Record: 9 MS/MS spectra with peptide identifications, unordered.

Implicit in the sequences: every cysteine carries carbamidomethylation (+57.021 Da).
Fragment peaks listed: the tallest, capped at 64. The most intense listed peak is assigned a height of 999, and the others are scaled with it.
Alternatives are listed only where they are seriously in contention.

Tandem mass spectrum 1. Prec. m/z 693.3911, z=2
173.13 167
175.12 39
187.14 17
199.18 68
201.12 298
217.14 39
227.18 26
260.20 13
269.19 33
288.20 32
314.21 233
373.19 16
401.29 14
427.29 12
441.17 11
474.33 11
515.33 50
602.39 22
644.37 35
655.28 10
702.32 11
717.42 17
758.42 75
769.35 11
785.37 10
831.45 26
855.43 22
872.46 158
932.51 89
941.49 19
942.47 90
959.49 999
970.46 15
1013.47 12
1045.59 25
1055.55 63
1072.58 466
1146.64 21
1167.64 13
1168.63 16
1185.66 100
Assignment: SLLISNNENILR [confident]
Protein's organism: Trichoplusia ni
Neutral mass: 1384.768 Da
Order not fixed by the main ion series: S1-L2
What each peak is: a2+ = 173.13 | y1+ = 175.12 | int(LL-CO) = 199.18 | b2+ = 201.12 | int(LL) = 227.18 | y2+ = 288.20 | b3+ = 314.21 | y3+ = 401.29 | b4+ = 427.29 | y4+ = 515.33 | y5+ = 644.37 | y6+ = 758.42 | y7-NH3+ = 855.43 | y7+ = 872.46 | y8-H2O+ = 941.49 | y8-NH3+ = 942.47 | y8+ = 959.49 | y9-NH3+ = 1055.55 | y9+ = 1072.58 | y10-H2O+ = 1167.64 | y10-NH3+ = 1168.63 | y10+ = 1185.66

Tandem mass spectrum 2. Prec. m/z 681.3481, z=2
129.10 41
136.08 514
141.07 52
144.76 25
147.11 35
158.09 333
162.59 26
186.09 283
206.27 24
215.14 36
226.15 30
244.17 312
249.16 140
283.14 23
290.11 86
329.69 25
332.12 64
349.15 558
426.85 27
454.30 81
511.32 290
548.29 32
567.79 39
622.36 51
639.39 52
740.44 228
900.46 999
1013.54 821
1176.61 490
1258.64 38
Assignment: NAYICTQGPLPK [confident]
Neutral mass: 1360.682 Da
Order not fixed by the main ion series: N1-A2, P9-L10
What each peak is: y1-H2O+ = 129.10 | imm Y = 136.08 | y1+ = 147.11 | a2+ = 158.09 | b2+ = 186.09 | y2-H2O+ = 226.15 | y2+ = 244.17 | b3+ = 349.15 | y4+ = 454.30 | y5+ = 511.32 | y6-NH3+ = 622.36 | y6+ = 639.39 | y7+ = 740.44 | y8+ = 900.46 | y9+ = 1013.54 | y10+ = 1176.61

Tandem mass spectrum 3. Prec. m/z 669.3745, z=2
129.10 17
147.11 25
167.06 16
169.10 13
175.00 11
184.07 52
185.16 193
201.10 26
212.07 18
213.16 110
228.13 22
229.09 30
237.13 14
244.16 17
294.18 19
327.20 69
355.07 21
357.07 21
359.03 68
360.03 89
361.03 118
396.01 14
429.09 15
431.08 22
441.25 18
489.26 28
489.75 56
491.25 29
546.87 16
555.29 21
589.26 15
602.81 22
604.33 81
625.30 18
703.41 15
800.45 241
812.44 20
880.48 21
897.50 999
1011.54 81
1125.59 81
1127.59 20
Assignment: VINNPPVLNTEK [confident]
Protein's organism: Trichoplusia ni
Neutral mass: 1336.734 Da
Order not fixed by the main ion series: V1-I2, P6-V7, N9-E11
What each peak is: y1-H2O+ = 129.10 | y1+ = 147.11 | a2+ = 185.16 | int(NN-CO) = 201.10 | b2+ = 213.16 | int(IN) = 228.13 | int(NN) = 229.09 | int(PPV) = 294.18 | b3+ = 327.20 | b4+ = 441.25 | y4+ = 491.25 | y5+ = 604.33 | y7+ = 800.45 | y8-NH3+ = 880.48 | y8+ = 897.50 | y9+ = 1011.54 | y10+ = 1125.59

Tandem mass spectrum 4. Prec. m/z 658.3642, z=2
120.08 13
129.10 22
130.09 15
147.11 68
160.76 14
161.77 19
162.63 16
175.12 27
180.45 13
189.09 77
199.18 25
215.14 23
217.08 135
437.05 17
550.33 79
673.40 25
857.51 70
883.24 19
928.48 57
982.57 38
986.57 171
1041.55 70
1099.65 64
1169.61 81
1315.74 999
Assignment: SELEALRELQK [confident]
Protein's organism: Trichoplusia ni
Neutral mass: 1314.714 Da
Order not fixed by the main ion series: S1-E2, A5-L6, R7-E8
What each peak is: y1-H2O+ = 129.10 | y1-NH3+ = 130.09 | y1+ = 147.11 | a2+ = 189.09 | b2+ = 217.08 | y9++ = 550.33 | y5+ = 673.40 | y7+ = 857.51 | b8+ = 928.48 | y8+ = 986.57 | b9+ = 1041.55 | y9+ = 1099.65 | b10+ = 1169.61

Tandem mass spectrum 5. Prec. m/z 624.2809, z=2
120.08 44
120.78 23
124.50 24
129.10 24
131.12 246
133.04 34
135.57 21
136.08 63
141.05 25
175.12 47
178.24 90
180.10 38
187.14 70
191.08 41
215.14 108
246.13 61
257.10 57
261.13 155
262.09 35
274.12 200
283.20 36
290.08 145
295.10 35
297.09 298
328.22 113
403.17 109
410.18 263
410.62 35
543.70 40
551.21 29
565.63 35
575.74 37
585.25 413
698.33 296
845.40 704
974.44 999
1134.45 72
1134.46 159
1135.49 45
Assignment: LCEFLSCYR [confident]
Protein's organism: Trichoplusia ni
Neutral mass: 1246.547 Da
Order not fixed by the main ion series: S6-Y8
What each peak is: imm F = 120.08 | imm C(cam) = 133.04 | imm Y = 136.08 | y1+ = 175.12 | a2+ = 246.13 | int(CE-CO) = 262.09 | b2+ = 274.12 | int(CE) = 290.08 | b3+ = 403.17 | y4+ = 585.25 | y5+ = 698.33 | y6+ = 845.40 | y7+ = 974.44 | y8+ = 1134.46

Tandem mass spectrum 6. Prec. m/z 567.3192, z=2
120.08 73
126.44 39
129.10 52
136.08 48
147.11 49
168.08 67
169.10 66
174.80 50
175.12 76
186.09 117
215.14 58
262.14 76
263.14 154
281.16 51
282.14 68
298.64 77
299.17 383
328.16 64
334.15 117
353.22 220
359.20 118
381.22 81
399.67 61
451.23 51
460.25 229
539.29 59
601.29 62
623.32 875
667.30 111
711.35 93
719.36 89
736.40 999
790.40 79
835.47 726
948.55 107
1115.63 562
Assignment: QGLVIYTPSR [confident]
Protein's organism: Trichoplusia ni
Neutral mass: 1132.624 Da
Order not fixed by the main ion series: Q1-G2, P8-S9
What each peak is: imm Y = 136.08 | b2-H2O+ = 168.08 | y1+ = 175.12 | b2+ = 186.09 | b3-H2O+ = 281.16 | b3-NH3+ = 282.14 | b3+ = 299.17 | y3+ = 359.20 | b4-NH3+ = 381.22 | y4+ = 460.25 | y5+ = 623.32 | y6-NH3+ = 719.36 | y6+ = 736.40 | y7+ = 835.47 | y8+ = 948.55

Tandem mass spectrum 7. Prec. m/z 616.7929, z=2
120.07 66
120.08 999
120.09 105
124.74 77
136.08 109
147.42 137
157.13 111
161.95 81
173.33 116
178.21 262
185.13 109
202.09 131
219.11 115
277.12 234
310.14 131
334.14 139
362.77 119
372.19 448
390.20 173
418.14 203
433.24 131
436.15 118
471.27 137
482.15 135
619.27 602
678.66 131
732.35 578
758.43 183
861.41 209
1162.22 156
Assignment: (-17.03)-QLFEIDNENK [probable]
Protein's organism: Trichoplusia ni
Neutral mass: 1231.571 Da
Order not fixed by the main ion series: Q1-F3, D6-N7, E8-K10
What each peak is: imm F = 120.08 | int(FE) = 277.12 | y5++ = 310.14 | b3+ = 372.19 | y3+ = 390.20 | y5+ = 619.27 | y6+ = 732.35 | y7+ = 861.41

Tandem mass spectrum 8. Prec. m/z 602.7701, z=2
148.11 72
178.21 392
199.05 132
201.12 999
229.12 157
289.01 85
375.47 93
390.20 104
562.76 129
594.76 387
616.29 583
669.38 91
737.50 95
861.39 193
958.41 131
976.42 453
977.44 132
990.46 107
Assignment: DLDSGTPENEK [probable]
Protein's organism: Trichoplusia ni
Neutral mass: 1203.526 Da
Order not fixed by the main ion series: D1-L2, S4-T6, P7-E8, N9-K11
What each peak is: a2+ = 201.12 | b2+ = 229.12 | y3+ = 390.20 | y5+ = 616.29 | y8+ = 861.39 | y9-H2O+ = 958.41 | y9+ = 976.42

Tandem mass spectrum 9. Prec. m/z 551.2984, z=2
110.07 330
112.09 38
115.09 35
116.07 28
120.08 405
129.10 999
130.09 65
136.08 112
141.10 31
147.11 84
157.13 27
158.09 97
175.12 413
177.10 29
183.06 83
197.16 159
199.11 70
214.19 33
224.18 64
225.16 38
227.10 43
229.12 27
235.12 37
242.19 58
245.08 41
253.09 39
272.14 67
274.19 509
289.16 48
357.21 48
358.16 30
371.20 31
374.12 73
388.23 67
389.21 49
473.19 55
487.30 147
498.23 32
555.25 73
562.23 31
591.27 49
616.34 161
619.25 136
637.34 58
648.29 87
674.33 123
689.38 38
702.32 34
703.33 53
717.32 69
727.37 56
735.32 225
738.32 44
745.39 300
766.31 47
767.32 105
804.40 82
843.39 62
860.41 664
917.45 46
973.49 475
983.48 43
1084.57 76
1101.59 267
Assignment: KLDEEVVNR [confident]
Protein's organism: Spodoptera frugiperda
Neutral mass: 1100.582 Da
Order not fixed by the main ion series: none
What each peak is: imm R-NH3 = 112.09 | y1-NH3+ = 158.09 | y1+ = 175.12 | a2+ = 214.19 | b2-H2O+ = 224.18 | b2-NH3+ = 225.16 | b4-NH3++ = 235.12 | b2+ = 242.19 | y2-NH3+ = 272.14 | y2+ = 289.16 | b3+ = 357.21 | int(LDE) = 358.16 | y3-NH3+ = 371.20 | int(DEE) = 374.12 | y3+ = 388.23 | int(DEEV) = 473.19 | y4+ = 487.30 | y5+ = 616.34 | y6-H2O+ = 727.37 | y6+ = 745.39 | y7-NH3+ = 843.39 | y7+ = 860.41 | y8+ = 973.49 | prec+ = 1101.59

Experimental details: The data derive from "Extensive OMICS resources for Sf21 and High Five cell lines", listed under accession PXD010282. The study covers Spodoptera frugiperda and Trichoplusia ni. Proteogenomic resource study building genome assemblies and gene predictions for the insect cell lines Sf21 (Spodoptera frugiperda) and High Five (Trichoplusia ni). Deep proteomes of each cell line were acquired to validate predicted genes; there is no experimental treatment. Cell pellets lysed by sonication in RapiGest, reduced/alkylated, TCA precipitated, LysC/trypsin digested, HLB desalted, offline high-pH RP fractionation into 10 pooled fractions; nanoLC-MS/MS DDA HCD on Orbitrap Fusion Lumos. The digest was prepared with trypsin. The software merged each recognised isotope cluster into one peak at charge 1.